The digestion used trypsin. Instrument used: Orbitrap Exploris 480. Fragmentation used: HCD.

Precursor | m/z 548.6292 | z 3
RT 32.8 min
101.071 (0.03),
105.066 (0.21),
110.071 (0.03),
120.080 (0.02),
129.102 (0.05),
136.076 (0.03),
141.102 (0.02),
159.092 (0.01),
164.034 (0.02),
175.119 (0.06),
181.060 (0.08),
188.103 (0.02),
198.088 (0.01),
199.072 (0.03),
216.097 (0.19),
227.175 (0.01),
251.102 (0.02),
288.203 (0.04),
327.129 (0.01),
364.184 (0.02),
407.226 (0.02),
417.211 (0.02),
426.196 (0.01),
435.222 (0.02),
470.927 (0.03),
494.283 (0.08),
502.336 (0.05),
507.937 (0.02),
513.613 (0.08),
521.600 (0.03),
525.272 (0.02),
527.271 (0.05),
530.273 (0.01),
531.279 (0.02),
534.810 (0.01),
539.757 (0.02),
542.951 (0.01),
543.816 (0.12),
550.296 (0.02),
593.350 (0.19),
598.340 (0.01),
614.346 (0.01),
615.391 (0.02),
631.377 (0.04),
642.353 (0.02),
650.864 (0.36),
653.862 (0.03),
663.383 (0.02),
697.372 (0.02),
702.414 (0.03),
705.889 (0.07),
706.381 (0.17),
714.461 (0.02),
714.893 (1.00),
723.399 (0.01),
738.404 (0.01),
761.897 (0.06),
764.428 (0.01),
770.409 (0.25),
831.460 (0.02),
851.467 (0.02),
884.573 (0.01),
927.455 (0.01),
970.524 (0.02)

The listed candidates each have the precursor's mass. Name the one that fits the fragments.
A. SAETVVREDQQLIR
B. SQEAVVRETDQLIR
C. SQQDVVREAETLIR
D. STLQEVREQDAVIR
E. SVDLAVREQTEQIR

Choice C (SQQDVVREAETLIR). Tally of matched b and y ions: 2 for A, 5 for B, 12 for C, 2 for D and 4 for E.

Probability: 99%
What each peak is: 101.071 (Q immonium) | 175.119 (y(1)) | 188.103 (a(2)) | 198.088 (b(2)-H2O) | 199.072 (b(2)-NH3) | 216.097 (b(2)) | 227.175 (int LI) | 288.203 (y(2)) | 327.129 (b(3)-NH3) | 407.226 (y(7)-H2O++) | 494.283 (y(8)++) | 502.336 (y(4)) | 534.810 (y(9)-H2O++) | 542.951 (precursor-NH3+++) | 543.816 (y(9)++) | 593.350 (y(10)++) | 614.346 (y(5)-NH3) | 631.377 (y(5)) | 642.353 (y(11)-NH3++) | 650.864 (y(11)++) | 702.414 (y(6)) | 705.889 (y(12)-H2O++) | 706.381 (y(12)-NH3++) | 714.893 (y(12)++) | 770.409 (y(13)-NH3++) | 831.460 (y(7)) | 970.524 (y(8)-NH3)